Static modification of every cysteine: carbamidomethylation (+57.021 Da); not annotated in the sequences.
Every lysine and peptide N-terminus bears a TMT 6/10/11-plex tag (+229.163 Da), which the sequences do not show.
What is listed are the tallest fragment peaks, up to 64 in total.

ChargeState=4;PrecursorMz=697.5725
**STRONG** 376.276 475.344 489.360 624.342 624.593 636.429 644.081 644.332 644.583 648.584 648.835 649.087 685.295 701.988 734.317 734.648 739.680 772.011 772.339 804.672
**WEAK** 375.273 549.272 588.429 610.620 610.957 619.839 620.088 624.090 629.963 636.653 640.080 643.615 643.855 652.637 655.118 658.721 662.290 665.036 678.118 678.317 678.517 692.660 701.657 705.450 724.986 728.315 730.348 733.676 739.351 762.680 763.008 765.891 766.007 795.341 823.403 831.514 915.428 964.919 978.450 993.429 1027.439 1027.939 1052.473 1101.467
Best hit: KRSVY(ph)NDEDS(ph)DGS(ph)FIK
Confidence: 55%
Also possible: KRS(ph)VYNDEDS(ph)DGS(ph)FIK, 35%
From protein: Uncharacterized protein (PF3D7_1359900, A0A5K1K916); Position in protein: 300-315
Marked peaks (top candidate): 376.276 -> y1 | 489.360 -> y2 | 804.672 -> b15^3 | 636.429 -> y3 | 1027.939 -> b13-H3PO4^2+i | 662.290 -> b12^3 | 765.891 -> b8^2 | 823.403 -> b9^2 | 1027.439 -> b13-H3PO4^2 | 549.272 -> b9^3 | 643.855 -> b6^2 | 915.428 -> b11-H3PO4^2 | 705.450 -> y4-H3PO4

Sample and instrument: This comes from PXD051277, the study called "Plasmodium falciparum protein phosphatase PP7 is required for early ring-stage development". The analysed material came from Plasmodium falciparum 3D7. The proteins were cleaved with trypsin. Fragmentation: CID; instrument: Orbitrap Eclipse.